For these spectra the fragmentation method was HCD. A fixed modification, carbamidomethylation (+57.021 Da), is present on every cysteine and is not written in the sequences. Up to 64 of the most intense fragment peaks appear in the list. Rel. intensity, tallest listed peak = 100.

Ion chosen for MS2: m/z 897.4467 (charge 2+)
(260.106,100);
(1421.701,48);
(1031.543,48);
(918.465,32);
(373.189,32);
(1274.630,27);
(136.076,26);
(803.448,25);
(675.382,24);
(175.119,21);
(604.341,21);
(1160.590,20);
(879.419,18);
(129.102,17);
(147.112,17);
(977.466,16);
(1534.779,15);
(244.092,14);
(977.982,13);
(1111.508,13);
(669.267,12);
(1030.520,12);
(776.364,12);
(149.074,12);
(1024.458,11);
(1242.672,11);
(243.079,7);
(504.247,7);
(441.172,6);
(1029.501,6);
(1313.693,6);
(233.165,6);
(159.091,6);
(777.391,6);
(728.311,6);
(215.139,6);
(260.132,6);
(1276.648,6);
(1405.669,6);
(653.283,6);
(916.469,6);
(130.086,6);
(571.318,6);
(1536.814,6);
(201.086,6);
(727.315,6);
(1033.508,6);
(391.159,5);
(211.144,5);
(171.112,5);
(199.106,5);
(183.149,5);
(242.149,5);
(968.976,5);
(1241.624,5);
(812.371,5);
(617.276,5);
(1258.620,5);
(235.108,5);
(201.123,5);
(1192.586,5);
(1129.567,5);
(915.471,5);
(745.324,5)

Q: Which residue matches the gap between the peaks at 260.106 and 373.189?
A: The difference is 113.083, which corresponds to leucine or isoleucine (L/I), residue mass 113.084.

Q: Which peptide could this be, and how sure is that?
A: MQIFNELDQAGSTLAR
Certainty: confident, 99%

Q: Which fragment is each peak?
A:
175.119	y1
604.341	y6
675.382	y7
803.448	y8
918.465	y9
1031.543	y10
1160.590	y11
1274.630	y12
1421.701	y13
1534.779	y14
260.106	b2
373.189	b3
243.079	b2-NH3
617.276	b5-NH3
745.324	b6-H2O
215.139	int. TL
242.149	int. QI
244.092	int. NE
391.159	int. FNE
504.247	int. IFNE

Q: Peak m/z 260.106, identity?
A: The peak at m/z 260.106 is the ion b2, which here means the first 2 residues (MQ), charge 1+.